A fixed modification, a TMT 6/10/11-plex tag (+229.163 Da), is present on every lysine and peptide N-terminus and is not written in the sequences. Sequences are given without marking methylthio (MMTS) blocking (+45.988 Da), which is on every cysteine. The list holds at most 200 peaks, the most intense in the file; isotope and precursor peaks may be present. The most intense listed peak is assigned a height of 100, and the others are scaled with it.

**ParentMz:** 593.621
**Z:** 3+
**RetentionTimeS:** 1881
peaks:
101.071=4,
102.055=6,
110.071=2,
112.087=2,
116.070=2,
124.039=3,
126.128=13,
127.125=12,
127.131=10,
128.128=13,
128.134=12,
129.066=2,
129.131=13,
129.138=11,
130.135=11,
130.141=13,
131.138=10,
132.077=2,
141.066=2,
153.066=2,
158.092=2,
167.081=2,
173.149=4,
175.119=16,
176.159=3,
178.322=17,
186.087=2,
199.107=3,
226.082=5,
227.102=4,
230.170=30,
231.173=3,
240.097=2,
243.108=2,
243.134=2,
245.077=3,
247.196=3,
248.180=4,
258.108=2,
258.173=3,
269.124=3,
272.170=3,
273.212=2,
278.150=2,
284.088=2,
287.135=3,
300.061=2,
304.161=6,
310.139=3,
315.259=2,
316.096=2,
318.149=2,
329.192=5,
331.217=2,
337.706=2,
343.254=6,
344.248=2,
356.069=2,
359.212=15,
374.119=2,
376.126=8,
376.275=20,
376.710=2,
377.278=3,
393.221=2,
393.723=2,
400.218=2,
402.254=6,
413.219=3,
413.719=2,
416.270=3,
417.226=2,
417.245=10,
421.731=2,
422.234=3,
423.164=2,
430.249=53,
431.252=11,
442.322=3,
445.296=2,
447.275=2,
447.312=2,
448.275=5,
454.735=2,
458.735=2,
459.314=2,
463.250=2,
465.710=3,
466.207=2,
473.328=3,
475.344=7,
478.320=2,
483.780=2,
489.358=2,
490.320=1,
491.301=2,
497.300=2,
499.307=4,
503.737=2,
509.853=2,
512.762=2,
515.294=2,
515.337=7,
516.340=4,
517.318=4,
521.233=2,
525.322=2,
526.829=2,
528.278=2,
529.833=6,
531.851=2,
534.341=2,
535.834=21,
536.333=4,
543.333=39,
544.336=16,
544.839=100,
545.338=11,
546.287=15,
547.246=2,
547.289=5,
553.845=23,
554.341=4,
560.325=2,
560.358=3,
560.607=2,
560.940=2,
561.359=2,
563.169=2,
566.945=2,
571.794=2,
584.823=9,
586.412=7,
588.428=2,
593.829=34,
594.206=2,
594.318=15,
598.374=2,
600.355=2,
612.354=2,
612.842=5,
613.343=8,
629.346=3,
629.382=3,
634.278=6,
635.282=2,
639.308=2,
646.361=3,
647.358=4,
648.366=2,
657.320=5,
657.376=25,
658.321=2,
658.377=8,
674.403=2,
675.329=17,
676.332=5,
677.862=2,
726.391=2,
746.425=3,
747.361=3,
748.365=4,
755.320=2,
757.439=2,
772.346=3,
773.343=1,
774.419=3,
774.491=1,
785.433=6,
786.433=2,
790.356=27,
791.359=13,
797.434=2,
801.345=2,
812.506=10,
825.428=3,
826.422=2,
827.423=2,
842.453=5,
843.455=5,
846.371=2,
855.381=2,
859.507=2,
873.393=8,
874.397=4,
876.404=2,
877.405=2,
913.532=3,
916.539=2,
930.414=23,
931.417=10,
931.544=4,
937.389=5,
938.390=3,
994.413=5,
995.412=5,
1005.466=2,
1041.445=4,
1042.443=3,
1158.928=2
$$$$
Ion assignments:
| m/z | ion |
|---|---|
| 101.071 | imm Q |
| 102.055 | imm E |
| 112.087 | imm R-NH3 |
| 126.128 | reporter |
| 127.125 | reporter |
| 127.131 | reporter |
| 128.128 | reporter |
| 128.134 | reporter |
| 129.131 | reporter |
| 129.138 | reporter |
| 130.135 | reporter |
| 130.141 | reporter |
| 131.138 | reporter |
| 158.092 | y1-NH3 |
| 175.119 | y1 |
| 230.170 | tag ion |
| 231.173 | tag ion isotope |
| 287.135 | y2-NH3 |
| 304.161 | y2 |
| 331.217 | a1 |
| 359.212 | b1 |
| 374.119 | int. DEE |
| 400.218 | y3-NH3 |
| 402.254 | a2 |
| 417.245 | y3 |
| 430.249 | b2 |
| 431.252 | b2 isotope |
| 515.337 | a3 |
| 516.340 | a3 isotope |
| 525.322 | b3-H2O |
| 528.278 | y4-H2O |
| 543.333 | b3 |
| 544.336 | b3 isotope |
| 545.338 | b3 2nd isotope |
| 546.287 | y4 |
| 547.289 | y4 isotope |
| 629.382 | a4 |
| 657.320 | y5-H2O |
| 657.376 | b4 |
| 658.321 | y5-H2O isotope |
| 658.377 | b4 isotope |
| 675.329 | y5 |
| 676.332 | y5 isotope |
| 757.439 | a5 |
| 772.346 | y6-H2O |
| 773.343 | y6-H2O isotope |
| 785.433 | b5 |
| 786.433 | b5 isotope |
| 790.356 | y6 |
| 791.359 | y6 isotope |
| 825.428 | b6-NH3 |
| 842.453 | b6 |
| 843.455 | b6 isotope |
| 873.393 | y7-CH4SO |
| 874.397 | y7-CH4SO isotope |
| 930.414 | y8-CH4SO |
| 931.417 | y8-CH4SO isotope |
| 937.389 | y7 |
| 938.390 | y7 isotope |
| 994.413 | y8 |
| 995.412 | y8 isotope |
ID: EAINQGM[Oxidation]DEELER (prob. 0.99)
Mods: oxidation on M7; Elemental formula: C69[13C]4H120N19[15N]O29S; Calculated mass: 1777.8355 Da; Explained intensity: 50%; Bond coverage: 12 of 12; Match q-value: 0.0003; Species: Mus musculus; Observed mass: 1777.841 Da; Residues the ladder does not order: none

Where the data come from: The sample was taken from Mus musculus. Experimental condition: strain: C57BL/6J; material: quadriceps muscle; extract: TiO2 phosphopeptide enrichment (acetyl-lysine flow-through); sex: female; mixed groups: young, aged, aged + Corylin, pooled reference. Enzyme: trypsin. Data were collected on Orbitrap Fusion Lumos.